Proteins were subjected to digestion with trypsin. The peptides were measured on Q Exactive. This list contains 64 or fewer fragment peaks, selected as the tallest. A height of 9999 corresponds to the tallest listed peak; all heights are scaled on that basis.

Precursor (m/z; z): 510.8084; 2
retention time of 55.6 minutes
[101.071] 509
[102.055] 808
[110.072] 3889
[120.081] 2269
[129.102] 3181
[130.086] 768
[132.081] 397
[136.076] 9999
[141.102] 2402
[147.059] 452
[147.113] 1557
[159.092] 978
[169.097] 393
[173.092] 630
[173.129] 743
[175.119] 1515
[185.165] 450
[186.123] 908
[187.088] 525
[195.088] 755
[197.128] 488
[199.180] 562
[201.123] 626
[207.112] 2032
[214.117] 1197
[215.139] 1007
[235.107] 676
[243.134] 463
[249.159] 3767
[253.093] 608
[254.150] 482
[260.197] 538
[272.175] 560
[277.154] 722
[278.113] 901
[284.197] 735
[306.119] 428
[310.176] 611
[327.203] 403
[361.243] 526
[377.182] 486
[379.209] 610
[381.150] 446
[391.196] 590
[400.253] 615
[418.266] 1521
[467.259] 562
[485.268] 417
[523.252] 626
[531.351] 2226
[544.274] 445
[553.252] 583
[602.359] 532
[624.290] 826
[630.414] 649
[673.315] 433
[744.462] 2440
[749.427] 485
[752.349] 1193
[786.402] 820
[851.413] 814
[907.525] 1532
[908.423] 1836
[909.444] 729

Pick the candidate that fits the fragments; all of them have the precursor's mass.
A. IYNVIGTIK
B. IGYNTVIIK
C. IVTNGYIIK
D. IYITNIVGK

Choice A, IYNVIGTIK. Count of matched b and y ions: 10 for A, 3 for B, 4 for C and 4 for D.

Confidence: secure, 99%
Labelled peaks:
y1-H2O	129.102
y1-NH3	130.086
Imm-Y	136.076
y1	147.113
y4-NH3++	201.123
a2	249.159
y2	260.197
b2	277.154
int. NVI	327.203
y3	361.243
int. YNV	377.182
b3	391.196
y4-H2O	400.253
y4	418.266
y5	531.351
y6	630.414
y7	744.462
y8	907.525